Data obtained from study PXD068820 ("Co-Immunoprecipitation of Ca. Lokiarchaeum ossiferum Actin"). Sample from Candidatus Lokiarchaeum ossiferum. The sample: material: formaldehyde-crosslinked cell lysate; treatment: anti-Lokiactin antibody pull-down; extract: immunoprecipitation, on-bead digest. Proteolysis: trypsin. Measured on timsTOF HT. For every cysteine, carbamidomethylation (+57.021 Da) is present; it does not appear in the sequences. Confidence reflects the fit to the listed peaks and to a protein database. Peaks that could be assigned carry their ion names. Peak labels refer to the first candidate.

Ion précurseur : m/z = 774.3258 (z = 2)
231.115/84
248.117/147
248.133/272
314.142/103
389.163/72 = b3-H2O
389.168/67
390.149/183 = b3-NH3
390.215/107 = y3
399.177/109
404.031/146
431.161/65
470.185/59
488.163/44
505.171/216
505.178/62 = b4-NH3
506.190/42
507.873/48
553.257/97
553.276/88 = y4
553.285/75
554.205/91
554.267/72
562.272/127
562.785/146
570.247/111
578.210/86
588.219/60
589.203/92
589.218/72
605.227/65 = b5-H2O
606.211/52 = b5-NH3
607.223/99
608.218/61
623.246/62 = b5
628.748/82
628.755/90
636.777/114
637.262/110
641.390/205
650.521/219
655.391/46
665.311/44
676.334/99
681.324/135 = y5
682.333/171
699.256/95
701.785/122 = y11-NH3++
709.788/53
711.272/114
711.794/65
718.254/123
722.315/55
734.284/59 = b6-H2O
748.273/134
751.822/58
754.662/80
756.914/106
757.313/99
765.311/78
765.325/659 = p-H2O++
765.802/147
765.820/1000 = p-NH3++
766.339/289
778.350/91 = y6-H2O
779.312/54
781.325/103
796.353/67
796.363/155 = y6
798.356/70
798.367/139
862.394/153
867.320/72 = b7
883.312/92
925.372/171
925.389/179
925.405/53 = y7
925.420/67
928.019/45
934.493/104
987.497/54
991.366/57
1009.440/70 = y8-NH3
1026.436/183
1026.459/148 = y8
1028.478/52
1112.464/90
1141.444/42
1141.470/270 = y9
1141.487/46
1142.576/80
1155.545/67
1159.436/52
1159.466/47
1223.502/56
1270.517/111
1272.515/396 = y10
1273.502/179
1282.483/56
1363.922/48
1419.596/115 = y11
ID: QFMDTEDQYQSR (99%)
Modified residues: none
Monoisotopic mass: 1546.6358 Da
Precursor mass error: +0.8 ppm
Matched intensity: 34%
From protein: Chromosome partition protein Smc (NEF87_000731, A0ABY6HPH9)
Location: 173-184
Measured neutral mass: 1546.637 Da
Order not shown by the fragments: Q10-R12